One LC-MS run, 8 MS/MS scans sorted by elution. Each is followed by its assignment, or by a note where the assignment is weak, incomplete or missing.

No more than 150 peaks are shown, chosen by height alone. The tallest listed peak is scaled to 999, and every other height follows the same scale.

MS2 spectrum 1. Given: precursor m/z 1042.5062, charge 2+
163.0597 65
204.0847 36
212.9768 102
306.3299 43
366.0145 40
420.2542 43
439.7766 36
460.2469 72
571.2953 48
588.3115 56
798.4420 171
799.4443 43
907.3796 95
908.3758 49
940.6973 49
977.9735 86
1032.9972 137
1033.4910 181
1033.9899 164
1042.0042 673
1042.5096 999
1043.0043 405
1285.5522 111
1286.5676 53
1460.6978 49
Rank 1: ERVDEYDYSKPIQGQQK isolated at M+1, 90%
Chemical formula: C90H139N25O32
Explained intensity: 83%
Order taken from the database: E1-D7, Y8-K10, P11-I12, G14-K17
Fragment assignments: 460.2469 is y4, 588.3115 is y5, 798.4420 is y7, 799.4443 is y7 iso1, 907.3796 is b7, 908.3758 is b7 iso1, 1032.9972 is precursor-H2O 2+, 1033.4910 is precursor-H2O 2+ iso1, 1033.9899 is precursor-H2O 2+ iso2, 1042.0042 is precursor 2+, 1042.5096 is precursor 2+ iso1, 1043.0043 is precursor 2+ iso2, 1285.5522 is b10

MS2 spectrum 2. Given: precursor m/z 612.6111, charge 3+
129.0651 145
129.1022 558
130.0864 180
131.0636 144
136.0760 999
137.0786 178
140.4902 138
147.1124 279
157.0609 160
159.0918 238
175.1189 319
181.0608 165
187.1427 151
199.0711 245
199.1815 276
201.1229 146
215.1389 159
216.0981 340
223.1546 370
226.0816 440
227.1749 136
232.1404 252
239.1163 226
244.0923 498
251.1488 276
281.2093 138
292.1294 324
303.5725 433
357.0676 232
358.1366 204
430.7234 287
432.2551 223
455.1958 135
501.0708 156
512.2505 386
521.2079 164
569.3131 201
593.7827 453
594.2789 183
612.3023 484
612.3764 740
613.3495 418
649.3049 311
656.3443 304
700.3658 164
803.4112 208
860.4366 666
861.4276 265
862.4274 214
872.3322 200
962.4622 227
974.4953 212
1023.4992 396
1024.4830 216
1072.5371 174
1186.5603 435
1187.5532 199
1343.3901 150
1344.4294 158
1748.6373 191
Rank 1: NENYQYYGFSHTVGR isolated at M+1, 99%
Chemical formula: C82H111N23O26
Explained intensity: 47%
Order taken from the database: N1-E2, Y4-Q5, T12-V13
Fragment assignments: 136.0760 is Y immonium, 137.0786 is Y immonium iso1, 175.1189 is y1, 201.1229 is TV internal, 216.0981 is a2, 226.0816 is b2-H2O, 232.1404 is y2, 244.0923 is b2, 292.1294 is YQ internal, 358.1366 is b3, 430.7234 is y8 2+, 432.2551 is y4, 512.2505 is y9 2+, 569.3131 is y5, 593.7827 is y10 2+, 594.2789 is y10 2+ iso1, 649.3049 is y11-NH3 2+, 656.3443 is y6, 803.4112 is y7, 860.4366 is y8, 1023.4992 is y9, 1186.5603 is y10, 1187.5532 is y10 iso1

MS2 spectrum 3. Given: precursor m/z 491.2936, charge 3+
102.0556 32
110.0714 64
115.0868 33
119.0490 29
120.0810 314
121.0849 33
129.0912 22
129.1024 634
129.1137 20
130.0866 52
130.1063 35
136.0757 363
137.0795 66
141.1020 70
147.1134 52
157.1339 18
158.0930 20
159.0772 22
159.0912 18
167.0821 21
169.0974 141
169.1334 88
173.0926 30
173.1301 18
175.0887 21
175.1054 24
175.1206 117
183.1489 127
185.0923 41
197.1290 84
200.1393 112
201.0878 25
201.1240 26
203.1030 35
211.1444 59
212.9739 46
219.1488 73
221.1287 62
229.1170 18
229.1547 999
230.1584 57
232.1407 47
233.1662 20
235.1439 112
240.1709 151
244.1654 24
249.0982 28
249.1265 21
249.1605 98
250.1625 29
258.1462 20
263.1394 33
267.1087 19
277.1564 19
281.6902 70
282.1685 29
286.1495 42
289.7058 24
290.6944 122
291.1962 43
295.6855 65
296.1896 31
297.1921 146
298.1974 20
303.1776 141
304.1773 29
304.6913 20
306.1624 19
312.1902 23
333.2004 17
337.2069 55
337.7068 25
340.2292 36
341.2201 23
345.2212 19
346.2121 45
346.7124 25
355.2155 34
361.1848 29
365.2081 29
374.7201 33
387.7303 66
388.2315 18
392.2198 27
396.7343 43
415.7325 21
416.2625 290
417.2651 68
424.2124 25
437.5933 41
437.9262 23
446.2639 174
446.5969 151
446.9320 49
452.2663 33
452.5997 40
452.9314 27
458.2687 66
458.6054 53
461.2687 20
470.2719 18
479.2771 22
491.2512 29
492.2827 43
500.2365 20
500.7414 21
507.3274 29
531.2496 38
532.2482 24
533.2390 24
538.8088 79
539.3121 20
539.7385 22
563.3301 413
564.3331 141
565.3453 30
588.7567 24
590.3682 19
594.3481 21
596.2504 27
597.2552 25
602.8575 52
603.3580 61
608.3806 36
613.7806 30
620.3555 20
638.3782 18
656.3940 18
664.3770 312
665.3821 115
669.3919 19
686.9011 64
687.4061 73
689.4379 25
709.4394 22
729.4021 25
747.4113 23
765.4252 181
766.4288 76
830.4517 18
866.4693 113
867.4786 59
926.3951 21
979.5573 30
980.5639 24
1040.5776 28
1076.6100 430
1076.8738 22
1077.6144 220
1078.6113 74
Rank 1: VPAKPITTTFLQR, 99%
Chemical formula: C68H114N18O18
Explained intensity: 44%
Order taken from the database: none
Fragment assignments: 120.0810 is F immonium, 121.0849 is F immonium iso1, 129.1137 is R immonium, 158.0930 is y1-NH3, 169.1334 is a2, 175.1206 is y1, 197.1290 is b2, 240.1709 is a3, 282.1685 is y4 2+, 286.1495 is y2-NH3, 297.1921 is PAK internal, 298.1974 is PAK internal iso1, 303.1776 is y2, 312.1902 is PIT internal, 345.2212 is b7-H2O 2+, 416.2625 is y3, 417.2651 is y3 iso1, 446.2639 is b9-H2O 2+, 458.2687 is y12 3+, 458.6054 is y12 3+ iso1, 507.3274 is PAKPI internal, 538.8088 is y9 2+, 539.3121 is y9 2+ iso1, 563.3301 is y4, 564.3331 is y4 iso1, 594.3481 is y10-NH3 2+, 602.8575 is y10 2+, 603.3580 is y10 2+ iso1, 608.3806 is PAKPIT internal, 638.3782 is y11 2+, 664.3770 is y5, 665.3821 is y5 iso1, 686.9011 is y12 2+, 687.4061 is y12 2+ iso1, 689.4379 is b7-H2O, 747.4113 is y6-H2O, 765.4252 is y6, 766.4288 is y6 iso1, 866.4693 is y7, 867.4786 is y7 iso1, 979.5573 is y8, 980.5639 is y8 iso1, 1076.6100 is y9, 1077.6144 is y9 iso1, 1078.6113 is y9 iso2

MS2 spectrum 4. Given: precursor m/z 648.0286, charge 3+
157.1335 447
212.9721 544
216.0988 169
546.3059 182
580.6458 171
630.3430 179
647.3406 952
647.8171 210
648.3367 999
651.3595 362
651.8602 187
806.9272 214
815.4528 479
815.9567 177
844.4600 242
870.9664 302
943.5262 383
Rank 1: LTLLTC(+71.04)QVRPNPEEKK isolated at M+2, 75%
Fragment assignments: 630.3430 is y5, 806.9272 is y13 2+, 844.4600 is b7, 943.5262 is b8

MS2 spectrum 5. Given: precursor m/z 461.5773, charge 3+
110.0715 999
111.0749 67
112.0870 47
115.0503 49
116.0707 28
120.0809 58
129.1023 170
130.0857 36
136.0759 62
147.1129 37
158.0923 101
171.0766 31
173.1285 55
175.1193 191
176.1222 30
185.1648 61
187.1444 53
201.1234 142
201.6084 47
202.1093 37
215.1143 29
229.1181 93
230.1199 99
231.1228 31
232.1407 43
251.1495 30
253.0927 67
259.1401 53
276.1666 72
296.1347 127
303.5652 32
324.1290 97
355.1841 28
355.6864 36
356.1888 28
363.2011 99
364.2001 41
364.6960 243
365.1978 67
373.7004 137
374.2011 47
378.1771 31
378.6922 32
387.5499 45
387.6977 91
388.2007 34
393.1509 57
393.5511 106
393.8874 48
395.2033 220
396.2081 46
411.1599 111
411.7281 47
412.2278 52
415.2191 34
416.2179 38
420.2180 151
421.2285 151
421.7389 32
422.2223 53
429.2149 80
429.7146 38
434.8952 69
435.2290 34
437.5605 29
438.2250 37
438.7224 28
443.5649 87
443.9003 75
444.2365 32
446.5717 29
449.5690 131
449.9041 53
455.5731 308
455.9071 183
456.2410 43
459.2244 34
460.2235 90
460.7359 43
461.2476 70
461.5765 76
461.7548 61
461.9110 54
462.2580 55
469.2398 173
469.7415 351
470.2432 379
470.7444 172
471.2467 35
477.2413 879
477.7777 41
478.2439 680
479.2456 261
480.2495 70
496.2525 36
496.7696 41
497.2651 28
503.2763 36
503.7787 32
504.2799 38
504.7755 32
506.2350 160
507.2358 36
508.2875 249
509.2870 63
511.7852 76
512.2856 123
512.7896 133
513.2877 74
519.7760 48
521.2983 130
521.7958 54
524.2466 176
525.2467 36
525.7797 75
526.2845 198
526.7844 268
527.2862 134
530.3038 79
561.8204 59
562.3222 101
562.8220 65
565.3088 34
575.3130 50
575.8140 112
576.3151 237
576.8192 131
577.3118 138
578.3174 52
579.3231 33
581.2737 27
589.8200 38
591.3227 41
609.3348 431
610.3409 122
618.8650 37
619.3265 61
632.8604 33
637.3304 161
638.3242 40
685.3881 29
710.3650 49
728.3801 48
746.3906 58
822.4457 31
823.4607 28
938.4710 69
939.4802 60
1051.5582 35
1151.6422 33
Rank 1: (+27.99)-TGHSLLHTLYGR, 85%
Chemical formula: C61H95N19O18
Explained intensity: 41%
Order taken from the database: T1-H3
Fragment assignments: 110.0715 is H immonium, 111.0749 is H immonium iso1, 112.0870 is R-NH3 immonium, 136.0759 is Y immonium, 158.0923 is y1-NH3, 173.1285 is SL-CO internal, 175.1193 is y1, 176.1222 is y1 iso1, 201.1234 is SL internal, 215.1143 is y2-NH3, 232.1407 is y2, 251.1495 is LH internal, 296.1347 is a3, 324.1290 is b3, 364.6960 is y6-H2O 2+, 365.1978 is y6-H2O 2+ iso1, 373.7004 is y6 2+, 374.2011 is y6 2+ iso1, 378.1771 is y3-NH3, 378.6922 is b7-H2O 2+, 387.6977 is b7 2+, 388.2007 is b7 2+ iso1, 393.1509 is b4-H2O, 395.2033 is y3, 396.2081 is y3 iso1, 411.1599 is b4, 429.2149 is b8-H2O 2+, 429.7146 is b8-H2O 2+ iso1, 438.2250 is b8 2+, 438.7224 is b8 2+ iso1, 455.5731 is precursor-H2O 3+, 455.9071 is precursor-H2O 3+ iso1, 456.2410 is precursor-H2O 3+ iso2, 461.5765 is precursor 3+, 461.9110 is precursor 3+ iso1, 477.7777 is y8-H2O 2+, 496.2525 is a5, 506.2350 is b5-H2O, 507.2358 is b5-H2O iso1, 508.2875 is y4, 509.2870 is y4 iso1, 521.2983 is y9-H2O 2+, 521.7958 is y9-H2O 2+ iso1, 524.2466 is b5, 525.2467 is b5 iso1, 530.3038 is y9 2+, 589.8200 is y10-H2O 2+, 591.3227 is y5-H2O, 609.3348 is y5, 610.3409 is y5 iso1, 619.3265 is b6-H2O, 637.3304 is b6, 728.3801 is y6-H2O, 746.3906 is y6

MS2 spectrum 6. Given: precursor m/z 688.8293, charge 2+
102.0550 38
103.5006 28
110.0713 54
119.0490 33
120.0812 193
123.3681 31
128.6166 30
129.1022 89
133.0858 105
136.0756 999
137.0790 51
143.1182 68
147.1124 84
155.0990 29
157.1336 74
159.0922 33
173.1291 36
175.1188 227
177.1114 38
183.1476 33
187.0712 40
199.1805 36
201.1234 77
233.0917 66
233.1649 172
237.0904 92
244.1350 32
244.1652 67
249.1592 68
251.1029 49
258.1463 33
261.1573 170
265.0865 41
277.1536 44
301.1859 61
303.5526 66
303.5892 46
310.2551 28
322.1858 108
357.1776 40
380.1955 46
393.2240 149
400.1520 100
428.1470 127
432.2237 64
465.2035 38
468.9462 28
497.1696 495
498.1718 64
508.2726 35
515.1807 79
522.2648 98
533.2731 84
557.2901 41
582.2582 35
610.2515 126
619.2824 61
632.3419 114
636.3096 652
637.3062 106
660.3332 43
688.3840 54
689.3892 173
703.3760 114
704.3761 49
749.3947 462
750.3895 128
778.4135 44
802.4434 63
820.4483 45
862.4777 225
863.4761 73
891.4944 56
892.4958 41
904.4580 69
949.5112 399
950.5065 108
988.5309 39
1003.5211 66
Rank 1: C(+47.98)LYSLINEAFR, 85%
Chemical formula: C60H93N15O20S
Explained intensity: 64%
Order taken from the database: C1-L2
Fragment assignments: 102.0550 is E immonium, 120.0812 is F immonium, 136.0756 is Y immonium, 137.0790 is Y immonium iso1, 173.1291 is SL-CO internal, 175.1188 is y1, 201.1234 is SL internal, 233.0917 is YS-H2O internal, 237.0904 is a2, 249.1592 is LY-CO internal, 251.1029 is YS internal, 265.0865 is b2, 277.1536 is LY internal, 322.1858 is y2, 357.1776 is INE internal, 393.2240 is y3, 400.1520 is a3, 428.1470 is b3, 497.1696 is b4-H2O, 498.1718 is b4-H2O iso1, 515.1807 is b4, 522.2648 is y4, 610.2515 is b5-H2O, 619.2824 is y5-NH3, 636.3096 is y5, 749.3947 is y6, 862.4777 is y7, 863.4761 is y7 iso1, 949.5112 is y8, 950.5065 is y8 iso1

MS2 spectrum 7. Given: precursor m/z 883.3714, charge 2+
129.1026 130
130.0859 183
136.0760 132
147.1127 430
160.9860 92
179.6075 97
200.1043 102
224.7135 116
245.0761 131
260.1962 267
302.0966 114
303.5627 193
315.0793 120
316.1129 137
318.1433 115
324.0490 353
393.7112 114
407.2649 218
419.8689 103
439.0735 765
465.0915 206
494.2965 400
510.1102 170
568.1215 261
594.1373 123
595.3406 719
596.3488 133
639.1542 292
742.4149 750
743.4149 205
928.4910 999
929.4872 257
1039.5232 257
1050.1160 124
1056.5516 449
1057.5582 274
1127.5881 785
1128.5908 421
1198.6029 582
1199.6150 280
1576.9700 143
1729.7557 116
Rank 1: DC(+47.98)GDEAAQWFTSFLK, 85%
Chemical formula: C77H108N18O28S
Explained intensity: 76%
Order taken from the database: D1-G3
Fragment assignments: 129.1026 is y1-H2O, 130.0859 is y1-NH3, 147.1127 is y1, 200.1043 is AQ internal, 245.0761 is DE internal, 260.1962 is y2, 302.0966 is GDE internal, 316.1129 is DEA internal, 324.0490 is b3, 407.2649 is y3, 439.0735 is b4, 494.2965 is y4, 568.1215 is b5, 595.3406 is y5, 596.3488 is y5 iso1, 639.1542 is b6, 742.4149 is y6, 743.4149 is y6 iso1, 928.4910 is y7, 929.4872 is y7 iso1, 1039.5232 is y8-NH3, 1056.5516 is y8, 1057.5582 is y8 iso1, 1127.5881 is y9, 1128.5908 is y9 iso1

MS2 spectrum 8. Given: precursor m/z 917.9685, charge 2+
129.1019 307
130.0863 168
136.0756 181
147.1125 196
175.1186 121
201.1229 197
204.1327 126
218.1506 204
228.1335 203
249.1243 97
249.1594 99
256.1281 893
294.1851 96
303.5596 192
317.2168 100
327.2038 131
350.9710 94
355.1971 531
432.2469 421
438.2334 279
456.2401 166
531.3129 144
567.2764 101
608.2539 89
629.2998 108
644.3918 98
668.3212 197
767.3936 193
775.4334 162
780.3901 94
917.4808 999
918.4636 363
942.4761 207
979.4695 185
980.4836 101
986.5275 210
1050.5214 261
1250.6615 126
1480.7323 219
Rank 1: (+27.99)-NLVTETVM(+15.99)QMLVDVAK, 85%
Chemical formula: C78H135N19O27S2
Explained intensity: 64%
Order taken from the database: N1-L2, T6-V7, M8-Q9
Fragment assignments: 129.1019 is y1-H2O, 130.0863 is y1-NH3, 147.1125 is y1, 201.1229 is y2-NH3, 218.1506 is y2, 228.1335 is a2, 256.1281 is b2, 317.2168 is y3, 327.2038 is a3, 355.1971 is b3, 432.2469 is y4, 438.2334 is b4-H2O, 456.2401 is b4, 531.3129 is y5, 567.2764 is b5-H2O, 644.3918 is y6, 668.3212 is b6-H2O, 767.3936 is b7-H2O, 775.4334 is y7, 986.5275 is y9-CH4SO, 1050.5214 is y9, 1250.6615 is y11, 1480.7323 is y13

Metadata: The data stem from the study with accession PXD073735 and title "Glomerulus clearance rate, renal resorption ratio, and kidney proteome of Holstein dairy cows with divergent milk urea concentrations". Origin (species): Bos taurus. Sample details: strain: German Holstein; material: kidney cortex and medulla; medium: total mixed ration, 15% crude protein. Proteolytic enzyme: trypsin. The peptides were measured on Q Exactive HF.